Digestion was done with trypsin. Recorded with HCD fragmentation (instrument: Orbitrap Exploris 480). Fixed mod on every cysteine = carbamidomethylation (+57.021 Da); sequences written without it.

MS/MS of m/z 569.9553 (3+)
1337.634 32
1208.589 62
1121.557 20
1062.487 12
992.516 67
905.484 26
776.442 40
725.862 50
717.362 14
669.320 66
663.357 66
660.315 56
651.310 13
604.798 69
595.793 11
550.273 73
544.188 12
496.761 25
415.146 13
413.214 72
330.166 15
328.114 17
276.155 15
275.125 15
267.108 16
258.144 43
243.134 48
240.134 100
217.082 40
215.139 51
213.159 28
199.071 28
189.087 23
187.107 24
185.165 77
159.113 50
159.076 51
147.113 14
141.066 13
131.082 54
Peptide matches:
1. ASVIESESEILHHEK (99%)
PTMs: none | Molecular formula: C73H118N20O27 | Calculated mass: 1706.8475 Da | Matched intensity: 95% | Bonds covered: 13 of 14 | Neutral mass: 1706.844 Da | Cleavage: one end was not made by the enzyme | Order not shown by the fragments: A1-S2
Fragment ions: 131.082 is a2 | 141.066 is b2-H2O | 147.113 is y1 | 159.076 is b2 | 159.113 is internal SV-CO | 185.165 is internal VI-CO | 187.107 is internal SV | 189.087 is internal ES-CO | 199.071 is internal ES-H2O | 213.159 is internal VI | 215.139 is internal IE-CO | 217.082 is internal ES | 240.134 is b3-H2O | 243.134 is internal IE | 258.144 is b3 | 267.108 is internal HE | 275.125 is internal HH | 276.155 is y2 | 330.166 is internal IES | 413.214 is y3 | 496.761 is y8 2+ | 550.273 is y4 | 595.793 is y10-H2O 2+ | 604.798 is y10 2+ | 660.315 is y11-H2O 2+ | 663.357 is y5 | 669.320 is y11 2+ | 725.862 is y12 2+ | 776.442 is y6 | 905.484 is y7 | 992.516 is y8 | 1121.557 is y9 | 1208.589 is y10 | 1337.634 is y11